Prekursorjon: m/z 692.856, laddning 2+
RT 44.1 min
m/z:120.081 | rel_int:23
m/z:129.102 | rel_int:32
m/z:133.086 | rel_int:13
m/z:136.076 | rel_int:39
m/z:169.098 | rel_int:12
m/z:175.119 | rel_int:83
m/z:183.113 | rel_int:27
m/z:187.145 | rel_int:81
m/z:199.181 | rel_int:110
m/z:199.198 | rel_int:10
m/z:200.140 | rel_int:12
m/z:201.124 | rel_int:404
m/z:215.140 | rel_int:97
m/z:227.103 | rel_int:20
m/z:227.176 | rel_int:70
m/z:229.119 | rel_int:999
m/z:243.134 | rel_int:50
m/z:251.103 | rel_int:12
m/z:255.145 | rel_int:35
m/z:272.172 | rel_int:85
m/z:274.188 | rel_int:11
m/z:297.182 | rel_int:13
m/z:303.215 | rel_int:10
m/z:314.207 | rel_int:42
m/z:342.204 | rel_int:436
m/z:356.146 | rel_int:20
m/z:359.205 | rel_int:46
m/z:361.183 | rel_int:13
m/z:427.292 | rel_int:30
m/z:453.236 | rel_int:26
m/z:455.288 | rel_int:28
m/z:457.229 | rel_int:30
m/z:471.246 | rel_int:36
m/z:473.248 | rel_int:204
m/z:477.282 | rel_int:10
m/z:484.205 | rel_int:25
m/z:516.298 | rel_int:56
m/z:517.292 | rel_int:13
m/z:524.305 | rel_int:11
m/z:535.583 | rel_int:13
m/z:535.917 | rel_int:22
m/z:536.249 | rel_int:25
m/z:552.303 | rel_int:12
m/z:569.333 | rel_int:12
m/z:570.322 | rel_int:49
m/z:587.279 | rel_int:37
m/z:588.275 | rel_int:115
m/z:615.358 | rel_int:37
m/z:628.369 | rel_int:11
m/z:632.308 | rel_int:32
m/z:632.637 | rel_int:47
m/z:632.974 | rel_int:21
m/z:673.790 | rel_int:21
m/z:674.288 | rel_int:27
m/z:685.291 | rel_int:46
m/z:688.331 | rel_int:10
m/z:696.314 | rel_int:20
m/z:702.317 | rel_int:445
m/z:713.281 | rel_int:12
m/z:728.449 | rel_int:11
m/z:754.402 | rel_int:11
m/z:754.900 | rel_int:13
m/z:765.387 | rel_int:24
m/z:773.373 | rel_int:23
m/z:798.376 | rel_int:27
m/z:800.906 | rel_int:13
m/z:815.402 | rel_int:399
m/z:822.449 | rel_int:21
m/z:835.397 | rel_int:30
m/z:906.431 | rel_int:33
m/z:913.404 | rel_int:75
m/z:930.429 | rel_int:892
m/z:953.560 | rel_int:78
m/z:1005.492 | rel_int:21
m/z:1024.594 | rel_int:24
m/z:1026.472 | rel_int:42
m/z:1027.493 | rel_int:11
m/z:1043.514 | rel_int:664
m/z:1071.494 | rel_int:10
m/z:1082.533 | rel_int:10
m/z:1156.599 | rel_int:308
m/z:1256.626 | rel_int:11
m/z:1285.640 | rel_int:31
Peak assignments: 175.119 [y1 +R] | 272.172 [y2 +P] | 359.205 [y3 +S] | 473.248 [y4 +N] | 588.275 [y5 +D] | 702.317 [y6 +N] | 815.402 [y7 +I] | 930.429 [y8 +D] | 1043.514 [y9 +L] | 1156.599 [y10 +I] | 1285.640 [y11 +E] | 229.119 [b2 +VE] | 342.204 [b3 +I] | 455.288 [b4 +L] | 255.145 [y2-NH3] | 685.291 [y6-NH3] | 798.376 [y7-NH3] | 913.404 [y8-NH3] | 552.303 [b5-H2O] | 201.124 [a2] | 314.207 [a3] | 427.292 [a4] | 199.181 [internal-IL-CO] | 215.140 [internal-EI-CO] | 227.176 [internal-IL] | 243.134 [internal-EI] | 471.246 [internal-EILD]
Suggested sequence: VEILDINDNSPR 99%
PTMs: none; Backbone bonds with an ion: 11 of 11; Protein match: Protocadherin alpha-C2 (PCDHAC2, Q9Y5I4); Protein positions: 136-147; Precursor neutral mass: 1383.697 Da; Stretches of unproven order: none

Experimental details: The sample comes from Homo sapiens. The method of fragmentation was HCD.